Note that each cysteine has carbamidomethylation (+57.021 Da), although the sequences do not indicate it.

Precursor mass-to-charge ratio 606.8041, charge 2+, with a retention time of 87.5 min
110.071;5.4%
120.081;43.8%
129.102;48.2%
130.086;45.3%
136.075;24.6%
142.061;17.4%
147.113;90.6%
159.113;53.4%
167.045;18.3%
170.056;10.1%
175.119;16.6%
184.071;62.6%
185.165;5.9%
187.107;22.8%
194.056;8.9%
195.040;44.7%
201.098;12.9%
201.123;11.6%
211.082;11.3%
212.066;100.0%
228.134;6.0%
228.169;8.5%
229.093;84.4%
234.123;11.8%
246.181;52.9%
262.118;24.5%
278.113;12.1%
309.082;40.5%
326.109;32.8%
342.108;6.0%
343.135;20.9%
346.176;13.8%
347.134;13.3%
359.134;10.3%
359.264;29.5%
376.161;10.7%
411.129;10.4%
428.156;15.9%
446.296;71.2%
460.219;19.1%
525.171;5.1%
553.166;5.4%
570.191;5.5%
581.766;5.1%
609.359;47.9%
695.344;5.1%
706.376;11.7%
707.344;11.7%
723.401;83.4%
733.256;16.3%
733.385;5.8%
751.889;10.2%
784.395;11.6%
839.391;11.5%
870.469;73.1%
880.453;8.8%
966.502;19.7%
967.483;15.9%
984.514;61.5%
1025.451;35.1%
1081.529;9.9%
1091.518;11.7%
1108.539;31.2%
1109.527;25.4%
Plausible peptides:
  NNNFNYSLVK 0.99
Mods: none; Chemical formula: C54H81N15O17; Precursor mass error: +0.1 ppm; Share of listed intensity explained: 64%; Bond coverage: 8 of 9; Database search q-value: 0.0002; Precursor neutral mass: 1211.594 Da
Peak annotations: imm F = 120.081; y1-H2O = 129.102; y1-NH3 = 130.086; imm Y = 136.075; y1 = 147.113; a2 = 201.098; internal SL = 201.123; b2-H2O = 211.082; b2-NH3 = 212.066; y2-H2O = 228.169; b2 = 229.093; internal NF-CO = 234.123; y2 = 246.181; internal NF = 262.118; internal NY = 278.113; b3-NH3 = 326.109; b3 = 343.135; y3 = 359.264; internal NNF = 376.161; y4 = 446.296; y5 = 609.359; y6-NH3 = 706.376; y6 = 723.401; y7 = 870.469; y8-H2O = 966.502; y8-NH3 = 967.483; y8 = 984.514; y9-NH3 = 1081.529

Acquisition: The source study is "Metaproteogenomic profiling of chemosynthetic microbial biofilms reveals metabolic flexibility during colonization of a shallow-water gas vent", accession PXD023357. Sample conditions: organism: microbial mat metagenome (Epsilon- and Gammaproteobacteria); material: filamentous microbial biofilm; setting: shallow-water marine gas vent, about 3 m depth; extract: total protein, Laemmli buffer and urea, in-gel trypsin digest; method: label-free nanoLC-MS/MS, C18, Q Exactive HF, data-dependent acquisition. Protease for the digest: trypsin.